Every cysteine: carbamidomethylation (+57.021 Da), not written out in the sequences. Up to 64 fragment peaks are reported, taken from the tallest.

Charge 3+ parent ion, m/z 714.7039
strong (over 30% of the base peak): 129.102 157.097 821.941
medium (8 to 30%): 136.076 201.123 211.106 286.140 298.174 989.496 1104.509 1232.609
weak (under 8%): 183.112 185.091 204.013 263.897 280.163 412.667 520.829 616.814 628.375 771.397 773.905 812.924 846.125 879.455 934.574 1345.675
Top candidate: GVEVDPSLIKDTWHQVYR, probability 90%
Formula: C97H148N26O29
Theoretical neutral mass: 2141.0906 Da
Explained intensity: 82%
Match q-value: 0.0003
Protein match: Dynamin-like GTPase OPA1, mitochondrial (OPA1, O60313)
Location: 825-842
Species: Homo sapiens
Order not shown by the fragments: G1-V2, P6-I9, T12-R18
Ions assigned: 989.496 (y7); 1104.509 (y8); 1232.609 (y9); 616.814 (y9(2+)); 821.941 (y13(2+)); 879.455 (y14(2+)); 157.097 (b2); 286.140 (b3); 812.924 (y13-H2O(2+)); 129.102 (a2); 183.112 (internal SL-H2O); 185.091 (internal PS); 201.123 (internal SL); 280.163 (internal PSL-H2O); 298.174 (internal PSL); 136.076 (Y immonium)

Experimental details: Material from Homo sapiens was analysed. Sample conditions: run type: fraction series; material: kidney cortex biopsy, pooled; fraction: gel slice 09. Digestion: trypsin. Note that the instrument was Q Exactive HF.